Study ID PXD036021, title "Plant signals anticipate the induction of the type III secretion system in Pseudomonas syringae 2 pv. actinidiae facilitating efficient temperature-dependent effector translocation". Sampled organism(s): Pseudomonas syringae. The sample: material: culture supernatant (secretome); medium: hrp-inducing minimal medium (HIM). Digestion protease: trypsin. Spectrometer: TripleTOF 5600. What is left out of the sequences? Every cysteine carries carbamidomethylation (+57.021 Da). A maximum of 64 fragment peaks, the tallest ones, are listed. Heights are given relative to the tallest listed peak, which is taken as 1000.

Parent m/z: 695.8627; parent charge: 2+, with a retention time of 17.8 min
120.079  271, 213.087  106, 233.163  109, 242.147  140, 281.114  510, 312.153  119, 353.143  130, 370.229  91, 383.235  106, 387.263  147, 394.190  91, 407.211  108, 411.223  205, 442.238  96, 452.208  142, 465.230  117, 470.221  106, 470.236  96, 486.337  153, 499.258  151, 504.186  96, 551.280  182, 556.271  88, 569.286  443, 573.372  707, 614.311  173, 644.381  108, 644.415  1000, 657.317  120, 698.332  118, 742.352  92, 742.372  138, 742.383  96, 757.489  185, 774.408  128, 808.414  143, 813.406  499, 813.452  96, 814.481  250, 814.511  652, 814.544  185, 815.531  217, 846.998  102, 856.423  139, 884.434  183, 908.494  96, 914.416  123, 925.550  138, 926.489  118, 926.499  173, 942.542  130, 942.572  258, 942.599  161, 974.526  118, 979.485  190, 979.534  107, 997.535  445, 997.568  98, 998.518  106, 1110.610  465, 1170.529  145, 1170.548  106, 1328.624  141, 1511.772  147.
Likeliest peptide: IQEATAQALALFD
Chance of being right: 99%
Monoisotopic mass: 1389.7140 Da
Mass error: -2.3 ppm
What each peak is: Imm-F (120.079) | b2 (242.147) | y2 (281.114) | y3 (394.190) | b4 (442.238) | y4 (465.230) | b6 (614.311) | b7 (742.372) | b8 (813.406) | b9-H2O (908.494) | b9 (926.489) | b10-H2O (979.534) | b10 (997.535) | b11 (1110.610)